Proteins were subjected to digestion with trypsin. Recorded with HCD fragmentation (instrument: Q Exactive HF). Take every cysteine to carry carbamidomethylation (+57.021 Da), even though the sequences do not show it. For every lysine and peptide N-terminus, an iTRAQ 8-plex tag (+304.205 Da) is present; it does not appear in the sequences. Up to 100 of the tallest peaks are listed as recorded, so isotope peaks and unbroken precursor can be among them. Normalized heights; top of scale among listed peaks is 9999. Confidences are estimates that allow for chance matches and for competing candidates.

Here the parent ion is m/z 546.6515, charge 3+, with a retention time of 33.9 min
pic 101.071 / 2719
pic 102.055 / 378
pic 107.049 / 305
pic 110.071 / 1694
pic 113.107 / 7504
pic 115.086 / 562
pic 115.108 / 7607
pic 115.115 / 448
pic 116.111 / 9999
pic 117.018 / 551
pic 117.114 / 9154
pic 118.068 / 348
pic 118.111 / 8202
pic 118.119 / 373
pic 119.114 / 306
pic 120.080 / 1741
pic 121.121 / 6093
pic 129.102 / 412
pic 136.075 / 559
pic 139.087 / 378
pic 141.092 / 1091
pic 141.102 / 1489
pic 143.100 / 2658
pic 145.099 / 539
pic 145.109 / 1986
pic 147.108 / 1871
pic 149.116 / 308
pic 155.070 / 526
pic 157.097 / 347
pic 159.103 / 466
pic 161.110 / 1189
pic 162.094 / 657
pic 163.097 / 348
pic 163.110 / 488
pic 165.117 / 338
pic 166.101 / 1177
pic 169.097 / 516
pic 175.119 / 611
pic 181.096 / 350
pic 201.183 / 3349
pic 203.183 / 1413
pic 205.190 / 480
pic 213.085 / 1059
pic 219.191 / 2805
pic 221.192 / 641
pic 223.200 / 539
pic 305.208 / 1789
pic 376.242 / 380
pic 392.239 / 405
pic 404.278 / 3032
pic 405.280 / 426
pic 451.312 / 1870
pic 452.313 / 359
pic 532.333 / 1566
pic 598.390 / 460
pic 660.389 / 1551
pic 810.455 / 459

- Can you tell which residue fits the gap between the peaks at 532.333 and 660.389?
  Delta = 128.056; match: glutamine (Q) (residue mass 128.059).

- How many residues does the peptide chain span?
  It has 9 residues.

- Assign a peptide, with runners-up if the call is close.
  - VQQPAPDFK - 99%

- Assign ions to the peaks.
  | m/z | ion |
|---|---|
| 451.312 | y1 |
| 810.455 | y4 |
| 404.278 | b1 |
| 532.333 | b2 |
| 660.389 | b3 |
| 101.071 | Q immonium |
| 305.208 | intact tag |
| 113.107 | reporter ion |
| 115.108 | reporter ion |
| 115.115 | reporter ion |
| 116.111 | reporter ion |
| 117.114 | reporter ion |
| 118.111 | reporter ion |
| 118.119 | reporter ion |
| 119.114 | reporter ion |
| 121.121 | reporter ion |
| 405.280 | b1 isotope |
| 452.313 | y1 isotope |

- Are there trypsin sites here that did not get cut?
  No, none.

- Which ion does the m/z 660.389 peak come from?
  The peak at m/z 660.389 is the ion b3, which here means the first 3 residues (VQQ), charge 1+.

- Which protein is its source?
  Thioredoxin-dependent peroxide reductase, mitochondrial (Prx3, Q9VEJ0), residues 42 to 50.